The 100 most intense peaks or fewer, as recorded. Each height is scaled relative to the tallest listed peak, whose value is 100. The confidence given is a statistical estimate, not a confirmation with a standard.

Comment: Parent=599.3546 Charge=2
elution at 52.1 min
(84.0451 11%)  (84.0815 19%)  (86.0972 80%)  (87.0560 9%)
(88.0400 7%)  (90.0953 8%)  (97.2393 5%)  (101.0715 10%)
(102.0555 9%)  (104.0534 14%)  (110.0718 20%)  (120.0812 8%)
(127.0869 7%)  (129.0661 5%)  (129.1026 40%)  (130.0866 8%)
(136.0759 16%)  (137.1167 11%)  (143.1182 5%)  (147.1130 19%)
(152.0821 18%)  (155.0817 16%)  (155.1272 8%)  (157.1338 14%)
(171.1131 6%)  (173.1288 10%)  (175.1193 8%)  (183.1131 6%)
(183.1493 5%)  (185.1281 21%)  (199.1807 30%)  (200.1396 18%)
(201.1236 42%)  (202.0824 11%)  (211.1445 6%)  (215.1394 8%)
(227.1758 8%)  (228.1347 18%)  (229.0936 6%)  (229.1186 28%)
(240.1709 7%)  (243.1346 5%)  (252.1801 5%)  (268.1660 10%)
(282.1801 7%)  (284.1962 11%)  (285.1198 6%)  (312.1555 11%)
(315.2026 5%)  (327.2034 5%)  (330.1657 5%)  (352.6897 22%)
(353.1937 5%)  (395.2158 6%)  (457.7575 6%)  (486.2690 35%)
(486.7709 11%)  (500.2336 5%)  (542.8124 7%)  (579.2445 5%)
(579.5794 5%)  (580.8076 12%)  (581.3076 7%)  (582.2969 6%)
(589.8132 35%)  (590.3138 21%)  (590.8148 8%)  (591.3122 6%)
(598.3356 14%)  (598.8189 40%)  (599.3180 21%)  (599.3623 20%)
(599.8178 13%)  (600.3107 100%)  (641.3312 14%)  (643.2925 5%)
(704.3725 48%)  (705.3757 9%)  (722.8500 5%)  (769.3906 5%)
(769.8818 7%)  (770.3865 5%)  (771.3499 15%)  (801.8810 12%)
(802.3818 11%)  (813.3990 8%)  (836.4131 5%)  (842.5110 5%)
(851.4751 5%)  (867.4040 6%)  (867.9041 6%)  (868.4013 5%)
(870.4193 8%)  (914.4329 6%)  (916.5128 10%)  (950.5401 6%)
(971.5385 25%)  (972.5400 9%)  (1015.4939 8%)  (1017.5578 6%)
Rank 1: LIGPLPTSHPR[Label:13C(6)15N(4)], probability 0.99
Intensity explained: 27%; Precursor neutral mass: 1196.695 Da; Order not fixed by the main ion series: P4-L5, P6-H9
Peaks accounted for:
* 86.0972 = imm. L/I
* 704.3725 = y6
* 486.2690 = y9^2
* 199.1807 = a2
* 971.5385 = y9
* 352.6897 = y6^2
* 185.1281 = y1
* 110.0718 = imm. H
* 284.1962 = b3
* 486.7709 = y9^2 M+1
* 268.1660 = internal IGP
* 705.3757 = y6 M+1
* 972.5400 = y9 M+1
* 227.1758 = b2
* 542.8124 = y10^2
* 282.1801 = y2
* 457.7575 = y8^2
* 353.1937 = y6^2 M+1

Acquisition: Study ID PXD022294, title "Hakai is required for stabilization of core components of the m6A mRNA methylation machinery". Species of origin: Drosophila melanogaster. Sample conditions: strain: S2R+; material: cells; silac mix: Hakai knockdown (heavy) vs lacZ control knockdown (light), forward. The peptides come from proteins digested with trypsin. Acquisition: HCD on Q Exactive Plus.